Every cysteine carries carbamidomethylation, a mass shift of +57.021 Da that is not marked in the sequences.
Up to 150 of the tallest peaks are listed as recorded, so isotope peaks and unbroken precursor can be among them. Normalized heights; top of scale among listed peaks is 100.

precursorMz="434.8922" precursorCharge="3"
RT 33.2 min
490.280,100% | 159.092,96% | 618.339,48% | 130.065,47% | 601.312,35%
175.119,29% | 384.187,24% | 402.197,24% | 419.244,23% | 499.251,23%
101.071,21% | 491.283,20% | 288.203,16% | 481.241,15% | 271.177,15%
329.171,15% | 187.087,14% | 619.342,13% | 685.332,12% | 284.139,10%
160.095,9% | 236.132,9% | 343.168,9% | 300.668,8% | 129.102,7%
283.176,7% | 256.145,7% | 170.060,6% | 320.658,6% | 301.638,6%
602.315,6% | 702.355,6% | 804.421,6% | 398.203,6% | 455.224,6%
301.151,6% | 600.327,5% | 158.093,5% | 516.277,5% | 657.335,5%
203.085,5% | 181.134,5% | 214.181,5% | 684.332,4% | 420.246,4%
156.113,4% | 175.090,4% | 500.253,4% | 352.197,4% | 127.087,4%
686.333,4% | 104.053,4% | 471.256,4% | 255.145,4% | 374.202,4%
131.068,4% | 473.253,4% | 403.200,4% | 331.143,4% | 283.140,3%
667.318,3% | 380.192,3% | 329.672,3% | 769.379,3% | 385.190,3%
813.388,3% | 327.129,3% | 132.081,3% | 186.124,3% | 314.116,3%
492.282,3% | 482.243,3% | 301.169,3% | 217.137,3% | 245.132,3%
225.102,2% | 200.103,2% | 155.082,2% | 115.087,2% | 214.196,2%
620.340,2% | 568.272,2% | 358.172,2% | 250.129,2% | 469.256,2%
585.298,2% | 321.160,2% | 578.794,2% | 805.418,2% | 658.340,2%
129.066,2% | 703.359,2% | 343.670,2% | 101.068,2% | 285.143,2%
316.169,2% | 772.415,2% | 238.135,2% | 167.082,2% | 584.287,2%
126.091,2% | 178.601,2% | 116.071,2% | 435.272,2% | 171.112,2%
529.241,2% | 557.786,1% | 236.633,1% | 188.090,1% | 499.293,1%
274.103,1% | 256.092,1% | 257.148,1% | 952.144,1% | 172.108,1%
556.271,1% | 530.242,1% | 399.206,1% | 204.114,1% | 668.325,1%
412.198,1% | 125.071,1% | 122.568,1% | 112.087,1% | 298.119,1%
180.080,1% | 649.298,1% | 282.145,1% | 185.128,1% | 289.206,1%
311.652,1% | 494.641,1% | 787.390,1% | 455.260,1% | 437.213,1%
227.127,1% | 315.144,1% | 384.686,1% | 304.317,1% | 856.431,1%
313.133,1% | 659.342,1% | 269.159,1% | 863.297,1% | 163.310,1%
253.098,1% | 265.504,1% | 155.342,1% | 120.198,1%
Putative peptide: KGDTPWQAMLR
Confidence: 99%
Also possible: none
PTMs: none
Elemental formula: C57H91N17O16S
Theoretical neutral mass: 1301.6550 Da
Error: -0.2 ppm
Intensity explained: 70%
Bond coverage: 9 of 10
Observed mass: 1301.655 Da
Order not shown by the fragments: K1-G2
Peaks accounted for: y1 at 175.119 | y2 at 288.203 | y3 at 419.244 | y4 at 490.280 | y5 at 618.339 | y6 at 804.421 | b2 at 186.124 | b3 at 301.151 | b4 at 402.197 | b5 at 499.251 | b5++ at 250.129 | b6 at 685.332 | b6++ at 343.168 | b7 at 813.388 | y1-NH3 at 158.093 | y2-NH3 at 271.177 | y4-NH3 at 473.253 | y5-NH3 at 601.312 | y6-NH3 at 787.390 | b3-H2O at 283.140 | b4-H2O at 384.187 | b5-H2O at 481.241 | b6-H2O at 667.318 | b10-NH3++ at 556.271 | a4 at 374.202 | a5 at 471.256 | a6 at 657.335 | int(QA-CO) at 172.108 | int(AM-CO) at 175.090 | int(QA) at 200.103 | int(AM) at 203.085 | int(ML-CO) at 217.137 | int(ML) at 245.132 | int(GDT-H2O) at 256.092 | int(PW-CO) at 256.145 | int(GDT) at 274.103 | int(PW) at 284.139 | int(WQ) at 315.144 | int(AML) at 316.169 | int(QAM) at 331.143 | int(TPW) at 385.190 | int(PWQ) at 412.198 | imm Q at 101.071 | imm M at 104.053 | imm R-NH3 at 112.087 | imm W at 159.092 | imm W 13C at 160.095 | int(PW-CO) 13C at 257.148 | int(PW) 13C at 285.143 | y2 13C at 289.206 | b6++ 13C at 343.670 | b4 13C at 403.200 | y3 13C at 420.246 | b5-H2O 13C at 482.243 | y4 13C at 491.283 | y4 13C2 at 492.282 | b5 13C at 500.253 | y5-NH3 13C at 602.315 | y5 13C at 619.342 | y5 13C2 at 620.340 | a6 13C at 658.340 | a6 13C2 at 659.342 | b6-H2O 13C at 668.325 | b6 13C at 686.333 | y6 13C at 805.418

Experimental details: The biological material was derived from Xenopus laevis. The sample: material: calvaria bone (frontoparietal); time: stage NF60 (metamorphic tadpole). Proteolytic enzyme: trypsin. Precursors were fragmented using HCD; instrument: Q Exactive HF-X.